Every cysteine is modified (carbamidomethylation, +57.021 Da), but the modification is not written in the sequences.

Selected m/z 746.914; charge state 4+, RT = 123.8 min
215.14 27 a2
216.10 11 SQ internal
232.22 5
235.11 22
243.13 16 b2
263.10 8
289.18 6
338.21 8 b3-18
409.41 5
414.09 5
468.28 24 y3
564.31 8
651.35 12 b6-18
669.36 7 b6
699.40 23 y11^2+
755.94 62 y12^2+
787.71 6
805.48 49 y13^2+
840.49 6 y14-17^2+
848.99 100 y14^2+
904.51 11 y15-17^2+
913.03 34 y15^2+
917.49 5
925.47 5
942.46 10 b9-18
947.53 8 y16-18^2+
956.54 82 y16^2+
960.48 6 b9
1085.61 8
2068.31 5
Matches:
* ELIQNAFGSLSQSVLNTIFLLIDRHR [good]
Formula: C134H218N38O39
Calculated mass: 2983.6243 Da
Share of listed intensity explained: 85%
Backbone bonds with an ion: 10 of 25
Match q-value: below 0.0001
Stretches of unproven order: E1-L2, I3-A6, F7-S9, N16-D23, R24-R26

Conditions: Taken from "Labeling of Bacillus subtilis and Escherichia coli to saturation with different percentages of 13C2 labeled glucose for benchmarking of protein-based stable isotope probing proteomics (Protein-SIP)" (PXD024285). Species listed for the study: Escherichia coli and Bacillus subtilis subsp. subtilis 6051-HGW. Experimental condition: strain: ATCC 6051; material: cells; medium: Bacillus minimal medium with glucose; treatment: glucose-2-13C labeling; dose: 0% 13C2 glucose (natural abundance). Protein digestion was performed with trypsin. Which instrument and fragmentation? Q Exactive Plus and HCD.